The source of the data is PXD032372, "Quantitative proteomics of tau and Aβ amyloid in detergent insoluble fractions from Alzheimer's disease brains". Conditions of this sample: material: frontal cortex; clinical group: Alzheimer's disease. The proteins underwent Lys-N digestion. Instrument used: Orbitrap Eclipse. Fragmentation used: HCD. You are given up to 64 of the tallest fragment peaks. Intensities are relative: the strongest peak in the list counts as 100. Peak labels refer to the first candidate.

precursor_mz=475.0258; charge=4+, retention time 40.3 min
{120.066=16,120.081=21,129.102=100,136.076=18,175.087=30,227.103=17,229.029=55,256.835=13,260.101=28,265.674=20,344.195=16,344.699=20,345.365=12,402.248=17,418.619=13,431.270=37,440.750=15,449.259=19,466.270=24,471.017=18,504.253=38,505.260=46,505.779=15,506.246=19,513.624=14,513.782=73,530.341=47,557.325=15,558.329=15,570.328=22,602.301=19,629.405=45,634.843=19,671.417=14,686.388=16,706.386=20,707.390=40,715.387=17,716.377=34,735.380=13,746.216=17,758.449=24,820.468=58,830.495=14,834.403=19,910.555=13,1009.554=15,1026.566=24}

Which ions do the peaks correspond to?
431.270 -> y3 +QRK, 530.341 -> y4 +V, 265.674 -> y4^2, 629.405 -> y5 +V, 758.449 -> y6 +E, 557.325 -> y9^2 +IEI, 686.388 -> y11^2 +EE, 449.259 -> b7^2, 1026.566 -> b8 +E, 513.782 -> b8^2, 570.328 -> b9^2 +I, 634.843 -> b10^2 +E, 129.102 -> y1-H2O, 440.750 -> b7-NH3^2, 505.260 -> b8-NH3^2

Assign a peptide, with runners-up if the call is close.
KIRQEEIEIEVVQRK
How sure: 99%
Next best: none